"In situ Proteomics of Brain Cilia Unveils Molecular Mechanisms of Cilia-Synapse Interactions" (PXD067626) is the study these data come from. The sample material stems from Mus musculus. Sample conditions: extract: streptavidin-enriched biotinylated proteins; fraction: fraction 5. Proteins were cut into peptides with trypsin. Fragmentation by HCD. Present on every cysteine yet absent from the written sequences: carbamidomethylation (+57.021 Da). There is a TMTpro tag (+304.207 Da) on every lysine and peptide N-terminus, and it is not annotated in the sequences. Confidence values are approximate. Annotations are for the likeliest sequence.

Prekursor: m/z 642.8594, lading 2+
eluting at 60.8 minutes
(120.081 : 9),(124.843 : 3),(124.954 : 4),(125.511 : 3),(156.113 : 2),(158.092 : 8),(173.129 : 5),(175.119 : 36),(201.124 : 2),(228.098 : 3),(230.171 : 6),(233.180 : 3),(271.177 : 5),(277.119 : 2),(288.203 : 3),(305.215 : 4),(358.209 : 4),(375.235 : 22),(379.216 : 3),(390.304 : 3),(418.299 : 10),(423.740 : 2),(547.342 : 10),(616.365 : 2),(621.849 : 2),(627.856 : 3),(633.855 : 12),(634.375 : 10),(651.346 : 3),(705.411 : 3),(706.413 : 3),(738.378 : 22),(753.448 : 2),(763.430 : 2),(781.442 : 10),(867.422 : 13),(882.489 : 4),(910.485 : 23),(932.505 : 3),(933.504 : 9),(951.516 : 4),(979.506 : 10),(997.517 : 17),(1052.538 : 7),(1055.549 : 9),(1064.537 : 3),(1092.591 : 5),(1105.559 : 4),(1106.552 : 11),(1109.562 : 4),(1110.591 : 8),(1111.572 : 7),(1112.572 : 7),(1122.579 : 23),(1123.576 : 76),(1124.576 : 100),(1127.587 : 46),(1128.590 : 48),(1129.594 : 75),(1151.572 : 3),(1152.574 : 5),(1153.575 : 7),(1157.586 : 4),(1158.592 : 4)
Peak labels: 120.08: immonium F; 158.09: y1-NH3; 175.12: y1; 271.18: y2-NH3; 288.20: y2; 305.22: tag ion; 358.21: y3-NH3; 375.24: y3; 390.30: a1; 418.30: b1; 547.34: b2; 616.37: b3-H2O; 633.86: precursor-H2O 2+; 634.38: b3; 651.35: y5; 738.38: y6; 753.45: a4; 763.43: b4-H2O; 781.44: b4; 867.42: y7; 882.49: a5; 910.49: b5; 979.51: b6-H2O; 997.52: b6; 1092.59: b7-H2O; 1110.59: b7
Proposed peptide: LESFESLR
Chance of being right: 99%
Mods: only the fixed ones | Intensity explained: 34% | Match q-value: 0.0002 | From protein: Rho guanine nucleotide exchange factor 2 (Arhgef2, Q60875) | Position in protein: 644-651 | Stretches of unproven order: none